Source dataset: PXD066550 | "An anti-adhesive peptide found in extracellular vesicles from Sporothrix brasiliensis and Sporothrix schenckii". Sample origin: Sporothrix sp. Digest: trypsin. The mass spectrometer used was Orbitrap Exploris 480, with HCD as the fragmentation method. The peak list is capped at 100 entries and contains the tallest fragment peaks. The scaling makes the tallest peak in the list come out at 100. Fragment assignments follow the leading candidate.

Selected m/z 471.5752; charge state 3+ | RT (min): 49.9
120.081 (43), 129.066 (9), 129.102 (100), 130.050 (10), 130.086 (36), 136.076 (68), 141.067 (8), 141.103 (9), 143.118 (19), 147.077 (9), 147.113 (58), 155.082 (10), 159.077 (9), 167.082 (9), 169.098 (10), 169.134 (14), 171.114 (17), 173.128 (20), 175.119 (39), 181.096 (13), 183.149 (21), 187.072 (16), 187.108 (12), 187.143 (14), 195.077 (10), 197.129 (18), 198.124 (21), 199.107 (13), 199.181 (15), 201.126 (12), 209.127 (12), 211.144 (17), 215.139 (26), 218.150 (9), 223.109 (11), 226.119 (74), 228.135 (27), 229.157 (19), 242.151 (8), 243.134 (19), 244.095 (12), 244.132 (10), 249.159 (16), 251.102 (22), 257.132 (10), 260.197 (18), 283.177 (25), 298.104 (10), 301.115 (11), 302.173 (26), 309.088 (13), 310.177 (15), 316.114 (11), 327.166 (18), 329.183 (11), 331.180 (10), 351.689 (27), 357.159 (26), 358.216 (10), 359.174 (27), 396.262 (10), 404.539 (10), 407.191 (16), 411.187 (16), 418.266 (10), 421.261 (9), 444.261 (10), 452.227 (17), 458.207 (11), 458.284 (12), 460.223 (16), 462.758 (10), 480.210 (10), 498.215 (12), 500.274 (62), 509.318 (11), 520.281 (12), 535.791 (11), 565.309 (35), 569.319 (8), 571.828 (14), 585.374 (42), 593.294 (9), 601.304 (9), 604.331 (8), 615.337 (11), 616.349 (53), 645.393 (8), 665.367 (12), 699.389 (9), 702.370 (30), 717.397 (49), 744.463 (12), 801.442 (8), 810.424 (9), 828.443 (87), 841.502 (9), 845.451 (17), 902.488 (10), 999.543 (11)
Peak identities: 175.119 is y1 +R, 452.227 is y3 +NY, 565.309 is y4 +L, 702.370 is y5 +H, 351.689 is y5²⁺, 801.442 is y6 +V, 902.488 is y7 +T, 999.543 is y8 +P, 500.274 is y8²⁺, 535.791 is y9²⁺ +A, 195.077 is b2-NH3, 136.076 is imm(Y)
Sequence: NPMAPTVHLNYR, 99%
PTMs: none | Formula: C62H97N19O17S | Monoisotopic mass: 1411.7031 Da | Precursor mass error: +0.5 ppm | Matched intensity: 17% | Bond coverage: 8 of 11 | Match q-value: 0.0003 | Stretches of unproven order: N1-M3, N10-Y11